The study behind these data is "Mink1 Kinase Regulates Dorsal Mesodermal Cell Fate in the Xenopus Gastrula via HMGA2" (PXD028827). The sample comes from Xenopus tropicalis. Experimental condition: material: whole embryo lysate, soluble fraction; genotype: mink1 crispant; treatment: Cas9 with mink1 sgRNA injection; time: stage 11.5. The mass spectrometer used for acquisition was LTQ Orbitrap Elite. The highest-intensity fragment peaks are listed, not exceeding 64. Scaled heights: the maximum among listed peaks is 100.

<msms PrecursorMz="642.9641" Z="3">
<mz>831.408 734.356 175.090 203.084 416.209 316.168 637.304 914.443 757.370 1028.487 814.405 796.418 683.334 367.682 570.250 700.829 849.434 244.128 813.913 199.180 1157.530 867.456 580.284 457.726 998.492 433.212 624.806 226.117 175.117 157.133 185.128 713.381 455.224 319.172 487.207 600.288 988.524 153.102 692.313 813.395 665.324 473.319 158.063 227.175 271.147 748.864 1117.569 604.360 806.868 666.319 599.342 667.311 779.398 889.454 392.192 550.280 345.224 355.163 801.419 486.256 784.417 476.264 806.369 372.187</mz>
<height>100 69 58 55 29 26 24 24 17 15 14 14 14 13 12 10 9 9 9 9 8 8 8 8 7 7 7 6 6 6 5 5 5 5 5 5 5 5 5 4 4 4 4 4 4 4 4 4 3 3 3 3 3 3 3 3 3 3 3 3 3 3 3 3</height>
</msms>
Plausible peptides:
* MALLDKENT(+79.97)PPGFNSGR (99%)
Precursor error: -0.1 ppm; Explained intensity: 78%; Observed mass: 1925.870 Da
What each peak is: y1 (175.117), y3 (319.172), y4 (433.212), y5 (580.284), y6 (637.304), y7 (734.356), y7^2+ (367.682), y8 (831.408), y8^2+ (416.209), b2 (203.084), b3 (316.168), b7 (801.419), y8-18 (813.395), y9-98 (914.443), y9-98^2+ (457.726), y10-98 (1028.487), y11-98 (1157.530), y13-98^2+ (700.829), y14-98^2+ (757.370), y15-98^2+ (813.913), y16-98^2+ (849.434), b9-98 (998.492), a2 (175.090), internal AL-28 (157.133), internal AL (185.128), internal LL-28 (199.180), internal LL (227.175), internal DK (244.128), internal KEN (372.187), internal LDKE (486.256), internal DKEN (487.207), y15-98^2+ isotope (814.405)